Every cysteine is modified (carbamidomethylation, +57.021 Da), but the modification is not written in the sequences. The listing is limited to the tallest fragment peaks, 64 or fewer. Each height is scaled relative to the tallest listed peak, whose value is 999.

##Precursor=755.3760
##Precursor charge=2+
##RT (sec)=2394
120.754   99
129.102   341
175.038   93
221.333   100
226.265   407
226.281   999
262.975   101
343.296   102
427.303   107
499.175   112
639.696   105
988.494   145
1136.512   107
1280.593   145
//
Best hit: KTYELNEEEINK (high, 90%)
Formula: C65H104N16O25 | Theoretical neutral mass: 1508.7359 Da | Precursor error: +1.1 ppm | Bonds covered: 3 of 11 | Species: Chlamydomonas reinhardtii | Precursor neutral mass: 1508.737 Da
Marked peaks: 129.102: y1-H2O | 988.494: y8 | 1136.512: b9 | 1280.593: y10

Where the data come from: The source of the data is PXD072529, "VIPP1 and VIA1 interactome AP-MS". Species in the dataset: Synechocystis sp. PCC 6803 and Chlamydomonas reinhardtii. Sample conditions: extract: co-immunoprecipitation eluate, in-gel trypsin digest. Protease: trypsin. The fragmentation method was HCD.